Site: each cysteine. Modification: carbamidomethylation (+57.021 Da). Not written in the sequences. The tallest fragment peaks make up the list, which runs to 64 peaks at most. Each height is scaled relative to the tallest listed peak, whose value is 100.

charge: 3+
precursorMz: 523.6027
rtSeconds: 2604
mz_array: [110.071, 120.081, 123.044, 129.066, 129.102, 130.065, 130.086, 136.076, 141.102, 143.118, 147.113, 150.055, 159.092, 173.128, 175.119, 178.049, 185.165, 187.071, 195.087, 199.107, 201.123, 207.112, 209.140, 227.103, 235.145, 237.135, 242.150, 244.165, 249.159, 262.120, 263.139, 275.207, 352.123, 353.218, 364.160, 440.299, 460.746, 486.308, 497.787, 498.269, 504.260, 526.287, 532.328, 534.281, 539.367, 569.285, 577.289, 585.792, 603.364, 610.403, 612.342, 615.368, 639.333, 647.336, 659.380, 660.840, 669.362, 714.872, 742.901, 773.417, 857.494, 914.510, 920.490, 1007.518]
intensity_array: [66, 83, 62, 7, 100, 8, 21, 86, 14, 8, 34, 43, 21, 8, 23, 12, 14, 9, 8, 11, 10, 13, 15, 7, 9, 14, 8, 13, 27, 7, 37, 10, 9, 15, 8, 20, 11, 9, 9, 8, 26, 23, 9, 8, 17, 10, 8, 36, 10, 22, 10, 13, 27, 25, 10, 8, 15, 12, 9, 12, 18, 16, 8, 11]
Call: EGLVYSFNGEKTPK - very high
Modified residues: none
Formula: C71H109N17O23
Precursor error: -1.2 ppm
Backbone bonds with an ion: 8 of 13
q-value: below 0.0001
Organism: Nasonia vitripennis
Observed mass: 1567.786 Da
Order taken from the database: E1-G2, L3-V4, G9-T12
Marked peaks:
* 120.081 = imm(F)
* 129.102 = y1-H2O
* 130.086 = y1-NH3
* 136.076 = imm(Y)
* 147.113 = y1
* 187.071 = b2
* 244.165 = y2
* 460.746 = y8²⁺
* 504.260 = y9²⁺
* 577.289 = y10-NH3²⁺
* 585.792 = y10²⁺
* 659.380 = y6
* 773.417 = y7
* 920.490 = y8
* 1007.518 = y9

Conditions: Material from Nasonia vitripennis was analysed. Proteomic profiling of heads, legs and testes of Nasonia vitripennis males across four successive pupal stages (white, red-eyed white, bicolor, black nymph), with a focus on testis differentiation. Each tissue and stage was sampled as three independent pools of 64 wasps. Peptides were produced with trypsin as the protease. The spectra were recorded on Q Exactive HF.